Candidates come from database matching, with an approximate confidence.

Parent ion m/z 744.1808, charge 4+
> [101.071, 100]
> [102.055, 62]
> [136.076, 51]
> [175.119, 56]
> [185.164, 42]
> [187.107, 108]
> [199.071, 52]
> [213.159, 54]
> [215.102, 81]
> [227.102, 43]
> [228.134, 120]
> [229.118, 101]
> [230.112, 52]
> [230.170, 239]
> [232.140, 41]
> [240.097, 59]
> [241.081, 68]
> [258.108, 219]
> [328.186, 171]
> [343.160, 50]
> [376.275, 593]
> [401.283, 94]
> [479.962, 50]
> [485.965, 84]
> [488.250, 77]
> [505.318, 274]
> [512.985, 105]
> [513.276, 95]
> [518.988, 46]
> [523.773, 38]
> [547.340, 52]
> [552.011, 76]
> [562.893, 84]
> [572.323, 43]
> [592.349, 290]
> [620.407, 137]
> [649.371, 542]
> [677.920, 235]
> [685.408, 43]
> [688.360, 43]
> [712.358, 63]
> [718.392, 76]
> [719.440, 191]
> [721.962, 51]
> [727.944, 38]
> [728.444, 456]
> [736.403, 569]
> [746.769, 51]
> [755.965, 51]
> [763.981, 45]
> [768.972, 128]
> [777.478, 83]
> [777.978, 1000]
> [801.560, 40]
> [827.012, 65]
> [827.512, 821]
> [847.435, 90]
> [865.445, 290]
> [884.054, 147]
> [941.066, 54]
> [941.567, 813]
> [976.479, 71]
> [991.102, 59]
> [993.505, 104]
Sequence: [+229.1629]-TLK[+229.1629]PLLDDTVVIDVQESGSEK[+229.1629]
Estimated confidence: 99%
Could also be: none
Modified residues: a TMT 6/10/11-plex tag on the N-terminus, a TMT 6/10/11-plex tag on K3 and a TMT 6/10/11-plex tag on K21 | Chemical formula: C123[13C]12H228N27[15N]3O43 | Precursor mass error: +1.7 ppm | Cleavages seen: 16 of 20 | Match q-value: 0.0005 | From protein: Rhodanese-like domain-containing protein (DQK91_14105, A0A6P1ZFZ2) | Residues: 48-68 | Organism: Oceanidesulfovibrio marinus | Precursor neutral mass: 2972.694 Da | Stretches of unproven order: T1-K3, P4-L6
Assigned peaks: Q immonium (101.071), E immonium (102.055), internal-VI-CO (185.164), internal-DV-CO (187.107), internal-VI (213.159), internal-DV (215.102), internal-VQ (228.134), internal-LD (229.118), internal-QE-CO (230.112), cleaved tag (230.170), internal-QE-H2O (240.097), internal-QE (258.108), internal-VID (328.186), internal-DVQ (343.160), y1 (376.275), b3(2+) (401.283), y7-H2O(2+) (488.250), y2 (505.318), b6(2+) (562.893), y3 (592.349), b7(2+) (620.407), y4 (649.371), b8(2+) (677.920), y5-H2O (718.392), b9-H2O(2+) (719.440), b9(2+) (728.444), y5 (736.403), b10-H2O(2+) (768.972), b10(2+) (777.978), b3 (801.560), b11(2+) (827.512), y6-H2O (847.435), y6 (865.445), b12(2+) (884.054), b13(2+) (941.567), y7-NH3 (976.479), b14(2+) (991.102), y7 (993.505)

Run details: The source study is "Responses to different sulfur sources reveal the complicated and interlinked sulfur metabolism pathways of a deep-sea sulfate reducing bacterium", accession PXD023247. Source species: Oceanidesulfovibrio marinus. Sample conditions: run type: fraction series; strain: CS1; material: cells. The digestion used trypsin. The fragmentation method was HCD, and the measurements were made on Q Exactive Plus.